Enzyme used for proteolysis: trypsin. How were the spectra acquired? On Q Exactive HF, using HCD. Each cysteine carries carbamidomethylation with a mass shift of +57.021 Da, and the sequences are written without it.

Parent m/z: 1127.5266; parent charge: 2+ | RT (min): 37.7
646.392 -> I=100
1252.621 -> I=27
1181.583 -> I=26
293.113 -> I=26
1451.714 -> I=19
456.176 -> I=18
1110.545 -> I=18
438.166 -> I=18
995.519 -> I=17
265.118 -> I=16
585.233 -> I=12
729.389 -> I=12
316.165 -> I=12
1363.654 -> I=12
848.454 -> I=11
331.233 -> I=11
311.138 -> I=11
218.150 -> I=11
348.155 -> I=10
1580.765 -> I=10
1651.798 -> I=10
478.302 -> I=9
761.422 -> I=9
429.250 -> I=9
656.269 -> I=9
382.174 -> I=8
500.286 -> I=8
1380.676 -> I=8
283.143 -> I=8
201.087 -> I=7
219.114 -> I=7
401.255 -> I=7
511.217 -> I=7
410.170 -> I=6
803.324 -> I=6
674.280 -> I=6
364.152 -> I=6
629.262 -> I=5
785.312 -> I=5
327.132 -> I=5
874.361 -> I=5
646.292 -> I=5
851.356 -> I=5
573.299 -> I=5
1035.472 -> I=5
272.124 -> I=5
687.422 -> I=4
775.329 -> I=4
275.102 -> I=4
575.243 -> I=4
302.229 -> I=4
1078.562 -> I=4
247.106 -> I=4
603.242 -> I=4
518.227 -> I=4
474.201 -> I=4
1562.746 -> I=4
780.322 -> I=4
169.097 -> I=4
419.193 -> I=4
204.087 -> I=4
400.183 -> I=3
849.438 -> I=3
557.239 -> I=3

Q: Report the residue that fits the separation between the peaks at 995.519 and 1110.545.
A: It works out to 115.026, which fits aspartate (D) (residue mass 115.027).

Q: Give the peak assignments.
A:
218.150 → y2 +AK
331.233 → y3 +I
478.302 → y4 +F
646.392 → y6 +PA
761.422 → y7 +D
848.454 → y8 +S
995.519 → y9 +F
1110.545 → y10 +D
1181.583 → y11 +A
1252.621 → y12 +A
1380.676 → y13 +Q
1451.714 → y14 +A
1580.765 → y15 +E
1651.798 → y16 +A
293.113 → b2 +EY
456.176 → b3 +Y
603.242 → b4 +F
674.280 → b5 +A
803.324 → b6 +E
874.361 → b7 +A
1363.654 → y13-NH3
1562.746 → y15-H2O
275.102 → b2-H2O
438.166 → b3-H2O
585.233 → b4-H2O
656.269 → b5-H2O
785.312 → b6-H2O
265.118 → a2
775.329 → a6
169.097 → internal-PA
201.087 → internal-AE
219.114 → internal-FA
272.124 → internal-AEA
283.143 → internal-YF-CO
311.138 → internal-YF
316.165 → internal-PAF
327.132 → internal-YY
348.155 → internal-FAE
382.174 → internal-YFA
400.183 → internal-AEAQ
419.193 → internal-FAEA
429.250 → internal-PAFI
474.201 → internal-YYF
500.286 → internal-PAFIA
511.217 → internal-YFAE

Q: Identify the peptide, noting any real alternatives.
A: EYYFAEAQAADFSDPAFIAK
Reliability: high, 90%

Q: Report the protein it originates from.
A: Serpin family D member 1 (SERPIND1, A0A452QRX9, Ursus americanus), residues 239 to 258 (shared; other genes: 1).